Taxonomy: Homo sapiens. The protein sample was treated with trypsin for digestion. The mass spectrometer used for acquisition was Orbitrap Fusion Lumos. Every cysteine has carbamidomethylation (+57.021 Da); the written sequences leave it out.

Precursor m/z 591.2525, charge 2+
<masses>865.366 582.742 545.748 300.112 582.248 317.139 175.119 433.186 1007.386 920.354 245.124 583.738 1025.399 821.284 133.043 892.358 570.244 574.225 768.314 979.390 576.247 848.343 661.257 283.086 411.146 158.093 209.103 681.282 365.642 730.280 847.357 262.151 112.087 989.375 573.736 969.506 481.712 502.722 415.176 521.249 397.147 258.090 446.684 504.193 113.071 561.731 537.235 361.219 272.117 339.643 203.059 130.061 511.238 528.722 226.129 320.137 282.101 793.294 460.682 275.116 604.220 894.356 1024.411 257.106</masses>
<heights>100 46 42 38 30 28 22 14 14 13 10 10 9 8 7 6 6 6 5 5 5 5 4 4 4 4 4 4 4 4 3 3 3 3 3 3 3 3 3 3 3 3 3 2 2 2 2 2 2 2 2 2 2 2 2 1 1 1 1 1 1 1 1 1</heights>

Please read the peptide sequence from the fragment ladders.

With a charge of 2+, the precursor at m/z 591.2525 amounts to 1180.490 Da as a neutral molecule.

For the y series, read from the C-terminus and start from water plus a proton (19.018):
y1 175.119: +156.101 = R
y2 262.151: +87.032 = S
y3 361.219: +99.068 = V
y4 521.249: +160.030 = C(+57.02)
y5 681.282: +160.033 = C(+57.02)
y6 768.314: +87.032 = S
y7 865.366: +97.052 = P
MH+ minus the last y ion: 316.13 = a gap that could be C(+57.02) + R

From a start of one proton (1.007), the b ions read from the N-terminal end:
b2 317.139: +316.132 = a gap that could be C(+57.02) + R
b? 661.257: +344.118 = an unassigned stretch
b? 821.284: +160.027 = C(+57.02)
b? 920.354: +99.070 = V
b? 1007.386: +87.032 = S
Going from the last b ion to the whole peptide (MH+ minus water): 156.10 = R

Together the steps give <316.132>PSCCVSR, with each open stretch written as its mass.

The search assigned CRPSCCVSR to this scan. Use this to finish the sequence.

316.132 = C[+57.0215]R (calculated 316.132)
Whole peptide: calculated 1180.490 Da, measured 1180.490.

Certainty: 99%
Fragment assignments: immonium R-NH3 (112.087); a1 (133.043); y1-NH3 (158.093); y1 (175.119); y2-NH3 (245.124); y2 (262.151); b2-NH3 (300.112); b2 (317.139); y3 (361.219); b6++ (411.146); y7++ (433.186); b7++ (460.682); y8-NH3++ (502.722); b8++ (504.193); y8++ (511.238); y4 (521.249); p-H2O++ (582.248); p-NH3++ (582.742); internal-PSCCV (604.220); b5 (661.257); y5 (681.282); y6 (768.314); a6 (793.294); b6 (821.284); y7-H2O (847.357); y7-NH3 (848.343); y7 (865.366); a7 (892.358); b7 (920.354); a8 (979.390); b8-H2O (989.375); b8 (1007.386)